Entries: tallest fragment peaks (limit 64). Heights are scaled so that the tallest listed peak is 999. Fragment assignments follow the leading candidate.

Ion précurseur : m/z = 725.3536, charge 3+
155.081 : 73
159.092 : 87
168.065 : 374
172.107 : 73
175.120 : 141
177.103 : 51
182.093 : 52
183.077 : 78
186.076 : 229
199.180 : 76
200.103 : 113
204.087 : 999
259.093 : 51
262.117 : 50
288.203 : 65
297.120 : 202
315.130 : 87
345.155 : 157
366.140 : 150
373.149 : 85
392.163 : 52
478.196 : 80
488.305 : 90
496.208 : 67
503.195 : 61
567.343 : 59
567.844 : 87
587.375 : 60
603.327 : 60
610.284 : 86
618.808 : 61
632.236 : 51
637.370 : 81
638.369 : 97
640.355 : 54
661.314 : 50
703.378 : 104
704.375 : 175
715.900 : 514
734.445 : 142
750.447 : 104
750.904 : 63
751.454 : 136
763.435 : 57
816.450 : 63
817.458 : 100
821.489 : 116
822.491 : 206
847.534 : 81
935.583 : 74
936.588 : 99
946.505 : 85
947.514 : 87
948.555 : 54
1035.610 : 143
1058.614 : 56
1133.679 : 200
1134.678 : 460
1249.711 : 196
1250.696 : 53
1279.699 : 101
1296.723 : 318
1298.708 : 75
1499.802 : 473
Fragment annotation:
y4: 488.305
y5: 587.375
y6: 734.445
y7: 847.534
y9: 1035.610
b2: 262.117
oxonium HexNAc-2H2O: 168.065
oxonium HexNAc-H2O: 186.076
oxonium HexNAc: 204.087
oxonium HexHexNAc: 366.140
Y0: 1296.723
Y1: 1499.802
Putative peptide: FNSTLFVDIIK carrying about 876 Da of N-glycan of unsettled composition, taking the precursor as the M+1 isotope peak
Assignment confidence: good

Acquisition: The sample was obtained from Psylliodes chrysocephalus. Conditions of this sample: material: whole body, adult females (pool of 4). Peptides were produced with trypsin as the protease. Acquisition details: instrument Q Exactive, fragmentation HCD.